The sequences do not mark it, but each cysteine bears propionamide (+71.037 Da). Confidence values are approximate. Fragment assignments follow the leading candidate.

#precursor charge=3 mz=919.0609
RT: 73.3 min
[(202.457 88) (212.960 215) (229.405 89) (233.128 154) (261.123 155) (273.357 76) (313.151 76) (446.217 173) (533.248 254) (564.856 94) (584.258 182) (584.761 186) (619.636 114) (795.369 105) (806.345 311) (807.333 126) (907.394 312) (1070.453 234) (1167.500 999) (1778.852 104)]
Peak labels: {"y3": 446.217, "y4": 533.248, "y7": 806.345, "y8": 907.394, "y9": 1070.453, "y10": 1167.500, "y10^2": 584.258, "b7": 795.369, "internal-PY-CO": 233.128, "internal-PY": 261.123, "y10^2 isotope": 584.761}
Best hit: YAQDFGLVEEDCFPYTGTDSPCR
Confidence: 0.90
Formula: C120H171N29O42S2
Calculated mass: 2754.1578 Da
Error: +1.1 ppm
Bonds covered: 7 of 22
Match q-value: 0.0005
Order not shown by the fragments: Y1-L7, V8-F13, G17-D19, P21-R23

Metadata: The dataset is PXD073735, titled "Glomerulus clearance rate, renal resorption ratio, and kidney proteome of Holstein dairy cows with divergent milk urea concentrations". Sample organism: Bos taurus. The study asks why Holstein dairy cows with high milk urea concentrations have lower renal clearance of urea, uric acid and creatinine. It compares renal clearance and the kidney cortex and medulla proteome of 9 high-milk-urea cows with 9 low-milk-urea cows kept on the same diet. Recorded for this sample: strain: German Holstein; material: kidney cortex and medulla; medium: total mixed ration, 15% crude protein. The digestion used trypsin. The spectra were recorded on Q Exactive HF.